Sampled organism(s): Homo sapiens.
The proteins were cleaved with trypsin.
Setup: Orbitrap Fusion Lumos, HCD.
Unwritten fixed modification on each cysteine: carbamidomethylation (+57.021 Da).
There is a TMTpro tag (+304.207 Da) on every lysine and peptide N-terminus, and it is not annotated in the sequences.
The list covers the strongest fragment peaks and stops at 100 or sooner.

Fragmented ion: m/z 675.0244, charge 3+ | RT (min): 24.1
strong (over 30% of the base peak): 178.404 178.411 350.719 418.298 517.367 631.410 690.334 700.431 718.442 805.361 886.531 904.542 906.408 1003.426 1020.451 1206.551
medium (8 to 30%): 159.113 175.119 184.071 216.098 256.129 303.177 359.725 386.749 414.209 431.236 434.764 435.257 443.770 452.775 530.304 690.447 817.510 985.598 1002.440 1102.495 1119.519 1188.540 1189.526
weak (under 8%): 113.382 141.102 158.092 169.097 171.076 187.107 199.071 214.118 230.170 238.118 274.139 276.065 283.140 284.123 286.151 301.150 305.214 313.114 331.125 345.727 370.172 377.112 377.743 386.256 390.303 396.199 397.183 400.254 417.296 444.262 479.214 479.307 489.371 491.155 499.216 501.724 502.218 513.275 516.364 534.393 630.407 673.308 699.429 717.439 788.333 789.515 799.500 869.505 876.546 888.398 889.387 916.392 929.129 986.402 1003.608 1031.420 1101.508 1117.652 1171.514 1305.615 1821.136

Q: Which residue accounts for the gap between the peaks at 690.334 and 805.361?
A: The gap comes to 115.027. The residue that fits is aspartate (D), residue mass 115.027.

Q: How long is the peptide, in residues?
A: Length: 15 residues.

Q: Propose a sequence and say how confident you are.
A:
#1 LVNSVSVNTDCVQQR, secure, 99%

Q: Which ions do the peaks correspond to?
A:
b4 718.442
y8 1020.451
b3 631.410
y10 1206.551
b2 517.367
y5 690.334
b4-H2O 700.431
b6-H2O 886.531
b1 418.298
y6 805.361
y7 906.408
y8-NH3 1003.426
b6 904.542
int(SV-CO) 159.113
y10-NH3 1189.526
b5 817.510
y3 431.236
y8-H2O 1002.440
y9 1119.519
y1 175.119
y4 530.304
int(SVS-H2O) 256.129
y2 303.177
y10-H2O 1188.540
a4 690.447
int(NT) 216.098
b7-H2O 985.598
y3-NH3 414.209
y9-NH3 1102.495
int(VN) 214.118
b5-H2O 799.500
y8-H2O++ 501.724
a5 789.515
int(SV) 187.107
y2-NH3 286.151
a1 390.303
whole tag 305.214
int(VNS-H2O) 283.140
y8-NH3++ 502.218
y7-H2O 888.398
y5-NH3 673.308
int(VNS) 301.150
b7 1003.608
y9-H2O 1101.508
y1-NH3 158.092
b8 1117.652
int(SV-H2O) 169.097
int(SVS) 274.139
int(NTDC) 491.155
y11 1305.615
a2 489.371
int(NTD-H2O) 313.114
a6 876.546
int(DC) 276.065
int(TDC) 377.112
y7-NH3 889.387
y6-NH3 788.333
int(NTD) 331.125
y4-NH3 513.275

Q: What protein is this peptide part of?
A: NEDD4-binding protein 2 (N4BP2, Q86UW6), residues 827 to 841.

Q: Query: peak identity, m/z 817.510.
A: The ion b5 accounts for m/z 817.510: the first 5 residues (LVNSV), charge 1+.

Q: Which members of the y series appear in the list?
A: y1, y2, y3, y4, y5, y6, y7, y8, y9, y10 and y11.

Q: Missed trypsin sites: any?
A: None.